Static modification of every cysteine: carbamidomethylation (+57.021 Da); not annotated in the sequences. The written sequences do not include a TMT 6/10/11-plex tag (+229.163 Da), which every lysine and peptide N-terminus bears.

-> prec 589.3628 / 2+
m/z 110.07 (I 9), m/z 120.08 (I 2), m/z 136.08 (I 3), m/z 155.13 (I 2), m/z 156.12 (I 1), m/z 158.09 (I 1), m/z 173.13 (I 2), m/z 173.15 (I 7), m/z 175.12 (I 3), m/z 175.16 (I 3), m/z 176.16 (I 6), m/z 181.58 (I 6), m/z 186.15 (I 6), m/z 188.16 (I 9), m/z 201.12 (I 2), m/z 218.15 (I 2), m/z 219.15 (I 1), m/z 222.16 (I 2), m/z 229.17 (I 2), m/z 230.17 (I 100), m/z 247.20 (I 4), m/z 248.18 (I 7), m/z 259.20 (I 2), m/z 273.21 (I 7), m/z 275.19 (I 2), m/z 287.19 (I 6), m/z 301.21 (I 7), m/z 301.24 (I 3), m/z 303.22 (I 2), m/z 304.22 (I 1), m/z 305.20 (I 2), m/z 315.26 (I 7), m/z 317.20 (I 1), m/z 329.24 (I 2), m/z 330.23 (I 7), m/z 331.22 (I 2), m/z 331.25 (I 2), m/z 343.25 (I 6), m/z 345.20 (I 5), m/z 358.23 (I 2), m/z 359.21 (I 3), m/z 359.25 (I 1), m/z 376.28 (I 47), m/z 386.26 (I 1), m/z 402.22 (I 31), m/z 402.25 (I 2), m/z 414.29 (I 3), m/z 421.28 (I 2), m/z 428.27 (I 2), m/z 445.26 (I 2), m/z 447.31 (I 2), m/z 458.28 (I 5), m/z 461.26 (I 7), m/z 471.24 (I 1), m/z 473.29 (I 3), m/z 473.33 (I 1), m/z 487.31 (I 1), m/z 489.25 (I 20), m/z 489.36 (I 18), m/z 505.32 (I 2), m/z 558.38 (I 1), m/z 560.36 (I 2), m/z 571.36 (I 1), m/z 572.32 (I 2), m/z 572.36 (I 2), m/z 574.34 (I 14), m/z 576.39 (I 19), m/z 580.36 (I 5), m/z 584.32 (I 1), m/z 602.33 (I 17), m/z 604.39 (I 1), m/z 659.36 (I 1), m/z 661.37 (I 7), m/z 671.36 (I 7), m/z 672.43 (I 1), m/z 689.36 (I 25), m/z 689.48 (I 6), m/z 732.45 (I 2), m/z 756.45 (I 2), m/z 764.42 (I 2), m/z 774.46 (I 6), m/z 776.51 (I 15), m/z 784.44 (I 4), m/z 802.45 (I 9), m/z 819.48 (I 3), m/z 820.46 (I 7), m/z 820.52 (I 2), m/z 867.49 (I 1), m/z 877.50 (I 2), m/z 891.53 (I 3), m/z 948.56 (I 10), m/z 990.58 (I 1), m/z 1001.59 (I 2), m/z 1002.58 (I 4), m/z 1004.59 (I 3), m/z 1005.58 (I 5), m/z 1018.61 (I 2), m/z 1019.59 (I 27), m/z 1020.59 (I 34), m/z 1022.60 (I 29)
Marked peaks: 376.28 y1 +K; 489.36 y2 +L; 576.39 y3 +S; 689.48 y4 +L; 776.51 y5 +S; 891.53 y6 +D; 287.19 b1 +G; 402.22 b2 +D; 489.25 b3 +S; 602.33 b4 +L; 689.36 b5 +S; 802.45 b6 +L; 359.25 y1-NH3; 558.38 y3-H2O; 471.24 b3-H2O; 584.32 b4-H2O; 671.36 b5-H2O; 784.44 b6-H2O; 259.20 a1; 461.26 a3; 574.34 a4; 661.37 a5; 774.46 a6; 580.36 precursor-H2O 2+; 230.17 tag ion
Potential peptides:
#1 GDSLSLK [0.90]
#2 GDSISIK [0.05]
Precursor mass error: -0.8 ppm | Intensity explained: 54% | Measured neutral mass: 1176.711 Da | Order taken from the database: none

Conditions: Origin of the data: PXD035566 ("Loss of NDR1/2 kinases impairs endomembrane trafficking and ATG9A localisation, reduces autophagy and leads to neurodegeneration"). The origin of the sample is Mus musculus. Conditions of this sample: strain: C57BL/6J background; material: hippocampus; time: postnatal day 20; extract: total proteome (phospho-enrichment flow-through), high-pH reversed-phase fraction; tmt mix: 5 control and 5 Ndr1/2 double knockout hippocampi; fraction: high-pH fraction 4. The digesting enzyme was trypsin. Acquisition details: instrument Orbitrap Eclipse, fragmentation HCD.